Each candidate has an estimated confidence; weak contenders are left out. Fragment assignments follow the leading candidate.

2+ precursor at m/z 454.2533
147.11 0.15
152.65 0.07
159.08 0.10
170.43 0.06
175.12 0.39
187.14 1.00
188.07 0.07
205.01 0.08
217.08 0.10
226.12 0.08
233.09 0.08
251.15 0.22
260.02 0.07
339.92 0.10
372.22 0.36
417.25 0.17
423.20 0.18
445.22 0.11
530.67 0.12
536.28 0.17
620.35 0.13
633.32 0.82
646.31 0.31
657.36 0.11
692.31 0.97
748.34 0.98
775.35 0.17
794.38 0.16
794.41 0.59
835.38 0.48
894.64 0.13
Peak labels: 147.11 y(1) | 251.15 b(2) | 372.22 y(3) | 423.20 b(4) | 536.28 b(5) | 657.36 y(6) | 794.41 y(7)
Assignment: LHGDIPQK (prob. 0.98)
Mods: none | Chemical formula: C40H66N12O12 | Calculated monoisotopic mass: 906.4923 Da | Bond coverage: 5 of 7 | Protein: Nucleolar RNA helicase 2 (DDX21, Q9NR30) | Species: Homo sapiens | Residues the ladder does not order: G3-D4, P6-Q7

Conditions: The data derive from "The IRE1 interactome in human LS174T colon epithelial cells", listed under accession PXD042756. Sample species: Homo sapiens. Recorded for this sample: strain: LS174T; material: colon epithelial cell line. The digest was prepared with trypsin. Acquired on Q Exactive. Multiply charged fragments may be listed at their singly charged m/z, since the data were charge-deconvoluted.